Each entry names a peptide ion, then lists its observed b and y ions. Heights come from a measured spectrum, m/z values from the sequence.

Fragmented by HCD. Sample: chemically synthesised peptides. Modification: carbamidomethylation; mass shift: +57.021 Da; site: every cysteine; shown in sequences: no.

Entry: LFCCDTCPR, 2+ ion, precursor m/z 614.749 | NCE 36
175.119 70 y1
261.160 140 b2
272.172 280 y2
404.657 30 y6^2
421.190 40 b3
432.202 150 y3
484.673 140 y7^2
533.250 709 y4
648.277 480 y5
808.308 809 y6
968.338 999 y7
1115.407 130 y8

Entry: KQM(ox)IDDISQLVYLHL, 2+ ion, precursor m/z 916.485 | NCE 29
257.161 46 b2
269.161 999 y2
382.245 232 y3
404.196 46 b3
517.280 46 b4
538.258 46 b9^2
545.308 349 y4
594.800 232 b10^2
632.307 70 b5
644.334 163 b11^2
725.866 46 b12^2
747.334 93 b6
757.461 70 y6
850.937 232 b14^2
852.437 46 y14^2
860.418 139 b7
885.519 23 y7
972.551 163 y8
1075.509 116 b9
1085.635 93 y9
1188.593 116 b10
1200.662 93 y10
1287.661 209 b11
1315.689 139 y11
1428.773 70 y12
1450.725 116 b12
1563.809 256 b13
1575.809 93 y13

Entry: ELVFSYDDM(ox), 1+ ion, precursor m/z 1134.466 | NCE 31
166.053 370 y1
243.134 999 b2
281.080 839 y2
342.202 519 b3
396.107 569 y3
559.170 519 y4
646.202 350 y5

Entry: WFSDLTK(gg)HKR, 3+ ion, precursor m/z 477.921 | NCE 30
175.119 270 y1
303.214 110 y2
334.155 30 b2
341.709 60 y4^2
392.233 110 y5^2
440.273 180 y3
448.775 280 y6^2
506.288 230 y7^2
549.804 999 y8^2
623.339 849 y9^2
629.322 370 b9^2
682.411 140 y4
783.458 140 y5
896.542 40 y6
1011.569 20 y7

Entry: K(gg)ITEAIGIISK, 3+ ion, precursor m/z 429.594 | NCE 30
147.113 140 y1
230.660 10 y4^2
234.145 450 y2
259.171 10 y5^2
315.713 30 y6^2
329.182 10 b5^2
347.229 370 y3
356.229 110 b2
457.277 80 b3
460.313 80 y4
517.334 999 y5
586.320 180 b4
630.419 170 y6
657.357 639 b5
701.456 140 y7
770.441 20 b6
827.462 60 b7
830.498 60 y8
931.546 10 y9